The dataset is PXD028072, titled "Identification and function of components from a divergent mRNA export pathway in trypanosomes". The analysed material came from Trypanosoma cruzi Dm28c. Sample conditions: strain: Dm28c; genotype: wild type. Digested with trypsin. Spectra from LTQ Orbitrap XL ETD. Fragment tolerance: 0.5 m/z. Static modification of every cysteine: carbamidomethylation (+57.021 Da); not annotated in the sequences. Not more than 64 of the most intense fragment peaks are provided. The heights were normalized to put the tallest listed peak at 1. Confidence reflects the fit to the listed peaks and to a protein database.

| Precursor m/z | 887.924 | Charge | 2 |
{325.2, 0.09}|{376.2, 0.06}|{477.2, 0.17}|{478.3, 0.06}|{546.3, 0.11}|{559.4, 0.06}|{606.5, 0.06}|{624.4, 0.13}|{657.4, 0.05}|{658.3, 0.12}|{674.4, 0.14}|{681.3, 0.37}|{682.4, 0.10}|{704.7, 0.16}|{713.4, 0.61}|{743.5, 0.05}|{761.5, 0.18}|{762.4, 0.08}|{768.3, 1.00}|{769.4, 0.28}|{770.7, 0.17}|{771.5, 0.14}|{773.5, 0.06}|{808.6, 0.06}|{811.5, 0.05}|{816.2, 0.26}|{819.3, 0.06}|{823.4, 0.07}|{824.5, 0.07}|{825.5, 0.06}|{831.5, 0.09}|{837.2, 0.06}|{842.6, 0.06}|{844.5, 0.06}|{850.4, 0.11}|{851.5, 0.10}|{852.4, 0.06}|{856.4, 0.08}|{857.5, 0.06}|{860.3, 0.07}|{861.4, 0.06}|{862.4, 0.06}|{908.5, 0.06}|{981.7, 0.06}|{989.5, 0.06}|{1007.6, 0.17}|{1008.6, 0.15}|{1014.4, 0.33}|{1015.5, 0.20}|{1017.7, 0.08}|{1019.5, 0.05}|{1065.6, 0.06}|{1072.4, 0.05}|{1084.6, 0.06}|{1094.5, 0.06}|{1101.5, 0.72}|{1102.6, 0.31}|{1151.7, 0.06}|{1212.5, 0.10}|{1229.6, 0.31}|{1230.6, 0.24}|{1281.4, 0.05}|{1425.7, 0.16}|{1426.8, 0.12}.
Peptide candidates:
- YADPVQSFVSGFTSNR (99%)
Mods: none; Calculated mass: 1773.8322 Da; Bond coverage: 10 of 15; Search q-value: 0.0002; Protein match: Uncharacterized protein (TCDM_05728, V5BI27); Taxon: Trypanosoma cruzi; Neutral mass: 1773.833 Da
Assigned peaks: y7 = 768.3; y10 = 1101.5; y13++ = 713.4; y6 = 681.3; y9 = 1014.4; y10 13C = 1102.6; y11 = 1229.6; y7 13C = 769.4; y11 13C = 1230.6; y9 13C = 1015.5; b7 = 761.5; y4 = 477.2; b9 = 1007.6; y13 = 1425.7; b6 = 674.4; y5 = 624.4; y13 13C = 1426.8; b5 = 546.3; y8-NH3 = 850.4; y11-NH3 = 1212.5; y6 13C = 682.4; b7 13C = 762.4; b10 = 1094.5; b11 = 1151.7; y4 13C = 478.3; b8 = 908.5; y3 = 376.2; b9-H2O = 989.5; b6-NH3 = 657.4